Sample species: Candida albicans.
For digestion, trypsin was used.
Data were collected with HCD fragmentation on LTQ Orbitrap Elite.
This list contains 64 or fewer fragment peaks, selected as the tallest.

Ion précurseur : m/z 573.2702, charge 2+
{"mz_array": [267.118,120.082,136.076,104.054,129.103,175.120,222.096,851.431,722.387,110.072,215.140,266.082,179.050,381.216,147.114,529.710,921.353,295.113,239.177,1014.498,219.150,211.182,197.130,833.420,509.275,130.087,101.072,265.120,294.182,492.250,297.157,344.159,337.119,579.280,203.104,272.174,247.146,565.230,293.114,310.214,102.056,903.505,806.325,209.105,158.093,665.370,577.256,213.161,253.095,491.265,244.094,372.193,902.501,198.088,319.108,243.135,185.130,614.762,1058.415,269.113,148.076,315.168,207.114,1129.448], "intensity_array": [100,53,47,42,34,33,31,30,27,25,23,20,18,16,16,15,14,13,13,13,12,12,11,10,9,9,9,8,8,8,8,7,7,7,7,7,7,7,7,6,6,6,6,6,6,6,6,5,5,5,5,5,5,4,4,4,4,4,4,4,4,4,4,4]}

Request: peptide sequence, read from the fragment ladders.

The precursor ion (m/z 573.2702, charge 2+) has a neutral mass of 1144.526 Da.

y ladder from the C-terminus, baseline water + proton = 19.018:
y1 147.114: +128.096 = K
y2 294.182: +147.068 = F
y3 381.216: +87.034 = S
y4 509.275: +128.059 = Q
y? 665.370: +156.095 = a gap, perhaps R, or G + V
y? 722.387: +57.017 = G
y? 851.431: +129.044 = E
y? 1014.498: +163.067 = Y
What is left from the last y ion to MH+: 131.04 = M

Together the steps give MYEG[156.095 Da]QSFK, with each open stretch written as its mass.

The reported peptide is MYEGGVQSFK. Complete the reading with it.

The gap of 156.095 is GV, calculated 156.090.
The peptide's calculated mass is 1144.522 Da.

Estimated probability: 0.99
What each peak is: y1 +K at 147.114, y2 +F at 294.182, y3 +S at 381.216, y4 +Q at 509.275, y6 +GV at 665.370, y7 +G at 722.387, y8 +E at 851.431, y9 +Y at 1014.498, b2 +MY at 295.113, y1-18 at 129.103, y1-17 at 130.087, y4-18 at 491.265, y4-17 at 492.250, y8-18 at 833.420, a2 at 267.118, int EGG at 244.094, int YE-28 at 265.120, int YE at 293.114, int VQS-18 at 297.157, int VQS at 315.168, int GVQS at 372.193, immonium Q at 101.072, immonium E at 102.056, immonium M at 104.054, immonium F at 120.082, immonium Y at 136.076